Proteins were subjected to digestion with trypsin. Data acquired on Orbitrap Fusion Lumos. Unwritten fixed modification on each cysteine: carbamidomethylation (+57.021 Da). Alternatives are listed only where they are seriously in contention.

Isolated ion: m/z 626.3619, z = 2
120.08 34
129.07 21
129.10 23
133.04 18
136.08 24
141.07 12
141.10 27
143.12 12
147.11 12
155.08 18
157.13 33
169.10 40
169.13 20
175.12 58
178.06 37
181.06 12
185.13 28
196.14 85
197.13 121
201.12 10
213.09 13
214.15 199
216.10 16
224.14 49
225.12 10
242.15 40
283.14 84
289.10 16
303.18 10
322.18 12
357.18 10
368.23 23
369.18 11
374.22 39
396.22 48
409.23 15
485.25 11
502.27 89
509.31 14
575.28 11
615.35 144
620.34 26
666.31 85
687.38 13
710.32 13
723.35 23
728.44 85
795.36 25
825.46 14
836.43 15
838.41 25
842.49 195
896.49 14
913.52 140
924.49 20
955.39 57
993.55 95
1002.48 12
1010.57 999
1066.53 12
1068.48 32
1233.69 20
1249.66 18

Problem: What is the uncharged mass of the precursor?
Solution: Evaluating 2 × (m/z − 1.00728) gives 1250.709 Da.

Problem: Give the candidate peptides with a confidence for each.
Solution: QLPANLLQAQR (confidence 99%)

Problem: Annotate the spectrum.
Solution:
141.10 internal PA-CO
169.10 internal PA
175.12 y1
214.15 a2
224.14 b2-H2O
225.12 b2-NH3
242.15 b2
283.14 internal PAN
303.18 y2
322.18 b3-NH3
374.22 y3
396.22 internal LPAN
485.25 y4-NH3
502.27 y4
509.31 internal PANLL
615.35 y5
620.34 b6-NH3
728.44 y6
825.46 y7-NH3
842.49 y7
896.49 y8-NH3
913.52 y8
993.55 y9-NH3
1010.57 y9

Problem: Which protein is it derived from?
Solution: 6-phosphogluconate dehydrogenase, decarboxylating (g.11512, A0A1B6F0W7, Cuerna arida), residues 437 to 447.

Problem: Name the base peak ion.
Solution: Identity of m/z 1010.57: y9 - the last 9 residues (PANLLQAQR), charge 1+.